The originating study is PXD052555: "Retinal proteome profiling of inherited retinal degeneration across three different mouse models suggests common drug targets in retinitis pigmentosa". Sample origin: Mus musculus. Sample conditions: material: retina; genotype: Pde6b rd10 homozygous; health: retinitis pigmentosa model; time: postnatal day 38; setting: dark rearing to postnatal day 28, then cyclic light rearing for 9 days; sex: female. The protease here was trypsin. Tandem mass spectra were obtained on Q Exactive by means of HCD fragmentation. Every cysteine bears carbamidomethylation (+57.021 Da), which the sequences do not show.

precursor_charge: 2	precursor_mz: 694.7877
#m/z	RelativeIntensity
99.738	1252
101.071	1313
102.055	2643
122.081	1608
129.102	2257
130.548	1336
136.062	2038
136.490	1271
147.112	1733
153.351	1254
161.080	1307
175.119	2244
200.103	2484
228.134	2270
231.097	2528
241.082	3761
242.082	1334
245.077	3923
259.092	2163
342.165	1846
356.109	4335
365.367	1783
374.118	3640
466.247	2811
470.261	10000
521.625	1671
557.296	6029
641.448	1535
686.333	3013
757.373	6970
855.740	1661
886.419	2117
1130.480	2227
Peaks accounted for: 470.261 y4, 757.373 y7, 557.296 y5, 356.109 b3-H2O, 245.077 int. ED, 241.082 b2-H2O, 374.118 b3, 686.333 y6, 102.055 a1, 231.097 a2, 129.102 y1-H2O, 1130.480 y10, 259.092 b2, 886.419 y8, 147.112 y1
ID: EEDEEAESPPEK (prob. 99%)
Error: -1.3 ppm
Share of listed intensity explained: 65%
Cleavages seen: 8 of 11
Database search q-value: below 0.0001
Source protein: Nuclear ubiquitous casein and cyclin-dependent kinase substrate 1 (Nucks1, Q80XU3)
Protein positions: 207-218
Taxon: Mus musculus
Neutral mass: 1387.561 Da
Residues whose order the peaks leave open: P9-E11